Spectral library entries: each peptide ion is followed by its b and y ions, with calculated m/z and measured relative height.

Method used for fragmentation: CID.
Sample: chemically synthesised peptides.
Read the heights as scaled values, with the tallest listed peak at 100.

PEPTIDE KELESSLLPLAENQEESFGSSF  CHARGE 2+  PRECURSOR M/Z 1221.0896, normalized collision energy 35
500.271 1 b4
544.240 2 y5
631.272 1 y6
674.336 2 b6
760.315 1 y7
787.420 11 b7
889.357 1 y8
900.504 87 b8
997.556 1 b9
1017.416 2 y9
1023.007 3 b18(2+)
1095.034 4 b20(2+)
1110.641 15 b10
1131.459 5 y10
1138.550 4 b21(2+)
1181.678 14 b11
1260.501 4 y11
1310.720 9 b12
1331.539 6 y12
1424.763 3 b13
1541.675 100 y14
1552.822 3 b14
1654.760 11 y15
1681.864 3 b15
1810.907 4 b16
1854.876 1 y17
1897.939 3 b17
1941.908 2 y18

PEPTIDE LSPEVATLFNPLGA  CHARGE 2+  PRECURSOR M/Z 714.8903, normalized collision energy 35
260.160 3 y3
298.176 2 b3
357.213 25 y4
427.219 8 b4
471.256 83 y5
526.287 18 b5
597.324 48 b6
618.325 65 y6
698.372 95 b7
731.409 58 y7
811.456 51 b8
832.456 42 y8
903.493 25 y9
958.524 100 b9
1002.562 14 y10
1072.567 17 b10
1169.620 5 b11
1228.657 6 y12
1282.704 3 b12
1315.689 3 y13

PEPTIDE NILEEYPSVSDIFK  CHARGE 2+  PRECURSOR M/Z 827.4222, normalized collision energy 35
294.181 3 y2
341.218 8 b3
398.216 1 y7(2+)
407.265 2 y3
446.742 4 y8(2+)
470.261 7 b4
522.292 5 y4
599.304 15 b5
609.324 15 y5
657.317 1 y11(2+)
708.393 3 y6
713.859 58 y12(2+)
762.367 34 b6
770.401 8 y13(2+)
795.425 13 y7
859.420 4 b7
892.477 100 y8
946.452 1 b8
1045.520 7 b9
1055.541 43 y9
1132.552 3 b10
1184.583 24 y10
1247.579 2 b11
1313.626 18 y11
1360.663 3 b12
1426.710 15 y12
1507.731 3 b13

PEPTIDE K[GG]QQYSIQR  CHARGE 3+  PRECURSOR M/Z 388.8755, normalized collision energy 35
152.092 1 y2(2+)
175.119 8 y1
186.106 4 b2(2+)
208.634 12 y3(2+)
250.135 7 b3(2+)
252.150 19 y4(2+)
303.178 91 y2
331.666 52 b4(2+)
333.682 17 y5(2+)
371.204 47 b2
375.182 85 b5(2+)
397.711 7 y6(2+)
416.262 94 y3
431.725 38 b6(2+)
461.741 2 y7(2+)
495.754 8 b7(2+)
499.262 20 b3
503.294 100 y4
662.326 12 b4
666.357 13 y5
749.358 12 b5
794.416 2 y6

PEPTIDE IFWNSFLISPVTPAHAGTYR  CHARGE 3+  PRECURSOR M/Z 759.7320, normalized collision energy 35
261.160 8 b2
284.148 1 y5(2+)
352.677 2 y6(2+)
388.196 2 y7(2+)
436.722 6 y8(2+)
447.239 5 b3
487.246 6 y9(2+)
496.251 1 y4
561.282 5 b4
567.289 2 y5
585.307 19 y11(2+)
628.823 82 y12(2+)
648.314 6 b5
685.365 48 y13(2+)
704.347 2 y6
741.907 66 y14(2+)
795.382 8 b6
815.441 40 y15(2+)
855.954 1 b15(2+)
858.957 28 y16(2+)
872.437 5 y8
891.472 8 b16(2+)
908.466 9 b7
915.979 29 y17(2+)
973.485 2 y9
1009.018 100 y18(2+)
1021.551 10 b8
1082.552 5 y19(2+)
1108.583 2 b9
1169.606 2 y11
1256.638 1 y12
1304.704 1 b11

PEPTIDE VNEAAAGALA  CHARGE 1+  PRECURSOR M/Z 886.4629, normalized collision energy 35
402.235 1 y5
473.272 2 y6
485.235 2 b5
556.273 5 b6
613.294 3 b7
684.331 42 b8
797.415 100 b9

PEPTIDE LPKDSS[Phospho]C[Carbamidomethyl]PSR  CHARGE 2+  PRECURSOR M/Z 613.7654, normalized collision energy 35
211.144 3 b2
339.239 8 b3
359.204 14 y3
444.650 3 y7(2+)
454.266 12 b4
508.697 100 y8(2+)
519.234 23 y4
541.298 3 b5
557.223 53 y9(2+)
686.233 4 y5
708.296 2 b6
773.265 8 y6
868.327 3 b7
888.292 11 y7
1016.387 6 y8
1052.412 2 b9

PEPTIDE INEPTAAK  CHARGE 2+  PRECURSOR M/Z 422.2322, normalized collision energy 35
147.113 5 y1
218.150 4 y2
228.134 46 b2
244.147 4 y5(2+)
289.187 3 y3
357.177 36 b3
365.690 5 y7(2+)
390.235 8 y4
487.287 70 y5
616.330 100 y6
626.314 2 b6
697.352 4 b7
730.373 37 y7

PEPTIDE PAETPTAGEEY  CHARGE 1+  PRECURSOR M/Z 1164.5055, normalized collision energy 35
399.187 5 b4
496.240 2 b5
568.225 3 y5
597.288 5 b6
668.325 16 b7
669.273 2 y6
725.346 5 b8
766.325 100 y7
854.389 23 b9
867.373 25 y8
983.432 40 b10
996.416 2 y9

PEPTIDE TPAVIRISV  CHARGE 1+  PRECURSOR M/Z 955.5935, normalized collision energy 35
270.145 4 b3
318.202 1 y3
369.213 21 b4
474.303 14 y4
482.297 16 b5
587.388 14 y5
638.398 100 b6
686.456 14 y6
751.482 28 b7
757.493 50 y7
838.515 62 b8
854.546 34 y8

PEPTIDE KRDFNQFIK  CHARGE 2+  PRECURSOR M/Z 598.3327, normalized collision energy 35
260.197 15 y2
268.166 8 y4(2+)
285.203 15 b2
325.187 2 y5(2+)
331.174 5 b5(2+)
395.204 8 b6(2+)
400.230 20 b3
407.265 18 y3
456.235 5 y7(2+)
468.738 38 b7(2+)
525.280 100 b8(2+)
534.285 88 y8(2+)
535.324 15 y4
547.299 10 b4
649.367 5 y5
661.342 15 b5
789.400 22 b6
796.435 18 y6
911.462 22 y7
936.469 40 b7
1049.553 60 b8
1067.563 8 y8